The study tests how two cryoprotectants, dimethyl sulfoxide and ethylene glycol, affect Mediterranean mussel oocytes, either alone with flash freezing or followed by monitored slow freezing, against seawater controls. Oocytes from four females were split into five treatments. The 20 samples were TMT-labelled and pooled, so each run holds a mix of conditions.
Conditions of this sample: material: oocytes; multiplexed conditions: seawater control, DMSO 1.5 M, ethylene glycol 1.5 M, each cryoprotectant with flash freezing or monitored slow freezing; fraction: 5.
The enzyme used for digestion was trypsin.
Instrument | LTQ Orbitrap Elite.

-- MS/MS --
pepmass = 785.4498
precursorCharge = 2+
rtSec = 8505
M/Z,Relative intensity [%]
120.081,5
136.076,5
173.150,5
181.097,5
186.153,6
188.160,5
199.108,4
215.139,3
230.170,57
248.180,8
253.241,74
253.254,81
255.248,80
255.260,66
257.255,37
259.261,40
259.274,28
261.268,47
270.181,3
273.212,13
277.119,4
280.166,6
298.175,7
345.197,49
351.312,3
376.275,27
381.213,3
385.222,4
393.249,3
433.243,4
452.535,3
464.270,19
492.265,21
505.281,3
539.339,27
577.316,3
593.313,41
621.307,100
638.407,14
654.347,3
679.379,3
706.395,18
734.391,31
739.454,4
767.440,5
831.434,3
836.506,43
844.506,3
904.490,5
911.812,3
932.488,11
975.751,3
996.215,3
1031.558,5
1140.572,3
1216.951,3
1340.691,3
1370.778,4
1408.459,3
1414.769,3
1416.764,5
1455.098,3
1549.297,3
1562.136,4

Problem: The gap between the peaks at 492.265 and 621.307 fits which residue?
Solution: Taking the difference yields 129.042, in agreement with glutamate (E), residue mass 129.043.

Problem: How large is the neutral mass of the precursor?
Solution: Neutral mass: 1568.885 Da; formula: (m/z − 1.00728) × 2.

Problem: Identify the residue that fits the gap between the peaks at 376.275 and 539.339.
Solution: The observed gap, 163.064, agrees with the residue mass of tyrosine (Y), 163.063.

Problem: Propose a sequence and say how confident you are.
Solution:
- [TMT6plex]-DFELPTVYK[TMT6plex] (prob. 0.99)

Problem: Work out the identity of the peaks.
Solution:
120.081	immonium F
136.076	immonium Y
230.170	intact tag
280.166	PTV-18 internal
298.175	PTV internal
345.197	b1
376.275	y1
464.270	a2
492.265	b2
539.339	y2
593.313	a3
621.307	b3
638.407	y3
706.395	a4
734.391	b4
739.454	y4
836.506	y5
904.490	a6
932.488	b6
1031.558	b7

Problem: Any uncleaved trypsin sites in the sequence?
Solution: Missed sites: 0.

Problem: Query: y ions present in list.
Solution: y1, y2, y3, y4 and y5.

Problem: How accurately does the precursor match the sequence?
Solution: Error in ppm: -0.3 (calculated m/z 785.4501).

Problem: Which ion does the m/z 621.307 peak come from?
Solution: m/z 621.307 represents b3, namely the first 3 residues (DFE), charge 1+.